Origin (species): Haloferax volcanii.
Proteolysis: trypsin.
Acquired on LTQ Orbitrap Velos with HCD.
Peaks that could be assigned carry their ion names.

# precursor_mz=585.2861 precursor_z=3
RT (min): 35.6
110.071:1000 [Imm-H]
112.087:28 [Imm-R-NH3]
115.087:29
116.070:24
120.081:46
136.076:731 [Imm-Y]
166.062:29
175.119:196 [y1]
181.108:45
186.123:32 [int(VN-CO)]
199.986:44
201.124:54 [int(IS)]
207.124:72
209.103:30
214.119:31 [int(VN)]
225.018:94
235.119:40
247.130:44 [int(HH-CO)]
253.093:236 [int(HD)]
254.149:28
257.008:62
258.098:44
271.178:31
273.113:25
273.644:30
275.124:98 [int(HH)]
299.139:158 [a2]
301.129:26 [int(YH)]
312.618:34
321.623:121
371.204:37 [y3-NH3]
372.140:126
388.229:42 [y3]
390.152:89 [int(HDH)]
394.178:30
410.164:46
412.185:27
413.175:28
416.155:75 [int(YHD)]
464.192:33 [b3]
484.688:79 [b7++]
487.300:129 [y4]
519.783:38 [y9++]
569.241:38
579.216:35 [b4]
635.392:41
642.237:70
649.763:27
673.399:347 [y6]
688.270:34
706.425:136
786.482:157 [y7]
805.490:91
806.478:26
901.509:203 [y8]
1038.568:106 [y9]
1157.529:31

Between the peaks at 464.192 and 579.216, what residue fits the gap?
The observed gap, 115.024, agrees with the residue mass of aspartate (D), 115.027.

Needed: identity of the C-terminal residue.
It is arginine (R).

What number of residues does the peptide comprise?
The peptide has 14 residues.

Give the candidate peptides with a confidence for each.
YYHDHHDISVVNVR - very high

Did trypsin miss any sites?
No missed sites.